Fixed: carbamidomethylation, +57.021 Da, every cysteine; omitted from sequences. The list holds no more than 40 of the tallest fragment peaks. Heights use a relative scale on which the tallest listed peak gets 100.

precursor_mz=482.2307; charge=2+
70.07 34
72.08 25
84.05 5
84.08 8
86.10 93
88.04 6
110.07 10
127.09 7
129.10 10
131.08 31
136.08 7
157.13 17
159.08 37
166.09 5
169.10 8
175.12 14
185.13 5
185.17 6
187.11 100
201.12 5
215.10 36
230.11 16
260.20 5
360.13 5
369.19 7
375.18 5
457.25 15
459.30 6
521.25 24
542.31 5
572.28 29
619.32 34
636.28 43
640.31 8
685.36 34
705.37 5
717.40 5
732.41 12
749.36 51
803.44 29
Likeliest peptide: DVLDAM(ox)QR, confident
Formula: C38H66N12O15S | Theoretical neutral mass: 962.4491 Da | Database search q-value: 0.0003 | Source protein: Glycerol kinase 2 (glpK2, Q51390) | Protein positions: 394-401 | Taxon: Pseudomonas aeruginosa | Measured neutral mass: 962.447 Da | Stretches of unproven order: D1-V2, A5-Q7
Assignments: 175.12 -> y1; 521.25 -> y4; 636.28 -> y5; 749.36 -> y6; 375.18 -> y6^2; 215.10 -> b2; 457.25 -> y4-64; 572.28 -> y5-64; 685.36 -> y6-64; 88.04 -> a1; 187.11 -> a2; 72.08 -> immonium V; 84.05 -> immonium Q-17; 86.10 -> immonium L/I

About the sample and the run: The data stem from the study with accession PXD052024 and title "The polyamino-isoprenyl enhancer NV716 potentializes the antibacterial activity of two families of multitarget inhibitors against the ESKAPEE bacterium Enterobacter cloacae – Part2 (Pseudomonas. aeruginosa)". Biological source: Pseudomonas aeruginosa BWHPSA046. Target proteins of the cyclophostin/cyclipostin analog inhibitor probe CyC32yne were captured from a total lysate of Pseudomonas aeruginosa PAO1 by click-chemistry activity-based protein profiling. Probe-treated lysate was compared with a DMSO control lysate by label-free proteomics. The sample: strain: PAO1; material: total cell lysate; extract: streptavidin enrichment of desthiobiotin-clicked proteins. Digestion of the proteins employed trypsin. Spectra from Q Exactive Plus. Where isotope peaks gave a fragment's charge, it was converted to its singly charged m/z.